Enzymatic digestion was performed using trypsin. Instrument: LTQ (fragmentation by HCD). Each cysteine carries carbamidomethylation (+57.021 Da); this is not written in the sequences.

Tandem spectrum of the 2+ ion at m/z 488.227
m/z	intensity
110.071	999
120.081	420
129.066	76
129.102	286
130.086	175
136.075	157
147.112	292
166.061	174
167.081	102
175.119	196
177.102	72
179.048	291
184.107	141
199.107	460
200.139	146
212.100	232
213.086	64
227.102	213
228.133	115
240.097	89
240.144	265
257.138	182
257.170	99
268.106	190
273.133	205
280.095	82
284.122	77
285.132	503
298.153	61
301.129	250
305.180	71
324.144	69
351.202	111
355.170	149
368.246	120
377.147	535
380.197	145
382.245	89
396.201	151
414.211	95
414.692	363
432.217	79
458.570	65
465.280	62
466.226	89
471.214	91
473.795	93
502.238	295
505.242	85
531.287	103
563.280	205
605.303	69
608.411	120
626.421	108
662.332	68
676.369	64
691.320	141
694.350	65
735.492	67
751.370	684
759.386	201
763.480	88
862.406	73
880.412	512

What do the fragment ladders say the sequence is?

Precursor m/z = 488.227, charge = 2+, neutral mass = 974.439 Da.

The y-ion series, read from the C-terminus, with a start of 19.018 (water plus a proton):
y1 179.048: +160.030 = C(+57.02)
y2 280.095: +101.047 = T
y3 377.147: +97.052 = P
y4 505.242: +128.095 = K
y5 691.320: +186.078 = W
Delta (MH+ - last y): 284.13 = maybe F + H; order not shown

For the b series, read from the N-terminus and start from a proton (1.007):
b2 285.132: +284.125 = maybe F + H; order not shown
b3 471.214: +186.082 = W

Result: [284.125 Da]WKPTC, incomplete where a mass is shown.

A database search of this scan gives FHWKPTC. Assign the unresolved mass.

284.125 Da is FH, whose residues add up to 284.127.
Calculated mass 974.443 Da; observed 974.439 Da.

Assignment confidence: 99%
Fragment ions: Imm-H = 110.071, y3 = 377.147, b2 = 285.132, Imm-F = 120.081, y6++ = 414.692, y1 = 179.048, a2 = 257.138, y5 = 691.320, b3 = 471.214, y4 = 505.242, y2 = 280.095